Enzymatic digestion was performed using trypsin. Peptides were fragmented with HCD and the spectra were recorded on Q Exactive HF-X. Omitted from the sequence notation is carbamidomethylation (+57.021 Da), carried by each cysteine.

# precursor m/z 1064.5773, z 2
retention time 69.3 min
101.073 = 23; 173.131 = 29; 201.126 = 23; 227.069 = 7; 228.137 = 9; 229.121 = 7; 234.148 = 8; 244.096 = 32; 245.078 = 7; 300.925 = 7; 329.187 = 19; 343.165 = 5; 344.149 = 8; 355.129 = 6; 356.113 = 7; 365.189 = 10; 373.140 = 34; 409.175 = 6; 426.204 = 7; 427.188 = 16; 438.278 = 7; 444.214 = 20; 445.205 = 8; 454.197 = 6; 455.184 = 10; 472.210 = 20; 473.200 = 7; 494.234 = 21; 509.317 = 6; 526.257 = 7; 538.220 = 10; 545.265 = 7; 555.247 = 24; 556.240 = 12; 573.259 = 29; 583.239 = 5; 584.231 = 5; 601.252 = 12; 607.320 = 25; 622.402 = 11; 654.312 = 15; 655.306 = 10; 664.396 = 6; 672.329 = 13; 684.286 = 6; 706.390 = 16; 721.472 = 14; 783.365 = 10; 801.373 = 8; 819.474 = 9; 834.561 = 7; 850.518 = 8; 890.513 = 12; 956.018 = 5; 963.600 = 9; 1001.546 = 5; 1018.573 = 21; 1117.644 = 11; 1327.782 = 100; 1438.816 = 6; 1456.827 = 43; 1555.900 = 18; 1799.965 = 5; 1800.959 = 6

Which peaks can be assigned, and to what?
101.073: imm Q
173.131: a2
201.126: b2
227.069: internal DE-H2O
228.137: internal VQ
229.121: internal EV
234.148: y2
244.096: internal QD
245.078: internal DE
329.187: b3
343.165: internal VQD
344.149: internal DEV
355.129: internal QDE-H2O
365.189: y3
373.140: internal QDE
426.204: b4-H2O
427.188: b4-NH3
438.278: internal PLVQ
444.214: b4
472.210: internal VQDE
494.234: y4
509.317: internal PLVQA
545.265: a5
555.247: b5-H2O
573.259: b5
607.320: y5
622.402: internal PLVQAL
654.312: b6-H2O
655.306: b6-NH3
664.396: y12(2+)
672.329: b6
706.390: y6
783.365: b7-H2O
801.373: b7
819.474: y7
890.513: y8
1001.546: y9-NH3
1018.573: y9
1117.644: y10
1327.782: y12
1438.816: y13-H2O
1456.827: y13
1555.900: y14
1799.965: y16
1800.959: y16 13C

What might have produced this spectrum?
TVQDEVEPLVQALVIEMSK
Confidence: 99%

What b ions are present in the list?
b2, b3, b4, b5, b6 and b7.